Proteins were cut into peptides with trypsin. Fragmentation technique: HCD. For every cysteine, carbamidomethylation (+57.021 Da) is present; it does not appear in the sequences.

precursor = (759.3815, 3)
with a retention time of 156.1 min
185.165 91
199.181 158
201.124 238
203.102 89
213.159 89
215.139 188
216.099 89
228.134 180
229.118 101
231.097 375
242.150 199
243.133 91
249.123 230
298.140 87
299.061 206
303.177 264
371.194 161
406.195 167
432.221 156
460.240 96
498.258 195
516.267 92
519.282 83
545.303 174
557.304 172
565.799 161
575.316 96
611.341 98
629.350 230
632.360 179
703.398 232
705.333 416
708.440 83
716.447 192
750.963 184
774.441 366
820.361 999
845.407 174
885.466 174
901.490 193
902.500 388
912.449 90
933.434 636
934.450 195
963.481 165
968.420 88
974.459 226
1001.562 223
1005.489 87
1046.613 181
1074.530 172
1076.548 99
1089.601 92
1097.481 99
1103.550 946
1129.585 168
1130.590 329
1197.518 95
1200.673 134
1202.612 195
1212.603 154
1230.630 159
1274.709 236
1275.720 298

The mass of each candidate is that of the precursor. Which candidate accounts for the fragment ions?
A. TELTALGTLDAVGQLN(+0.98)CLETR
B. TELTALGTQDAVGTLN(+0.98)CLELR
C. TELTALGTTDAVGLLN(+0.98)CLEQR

C
Matches (b and y ions) = 3 for A, 4 for B and 12 for C.

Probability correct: 99%
What each peak is: y2 (303.177), y3 (432.221), y4 (545.303), y5 (705.333), y6 (820.361), y9 (1103.550), y10 (1202.612), b2 (231.097), b5 (516.267), b6 (629.350), b11 (1074.530), b13 (1230.630), b5-H2O (498.258), b6-H2O (611.341), b13-H2O (1212.603), a2 (203.102), int LN(+0.98)-CO (201.124), int LT (215.139), int AVG (228.134), int LN(+0.98) (229.118), int ALG (242.150), int EL (243.133), int LEQ (371.194)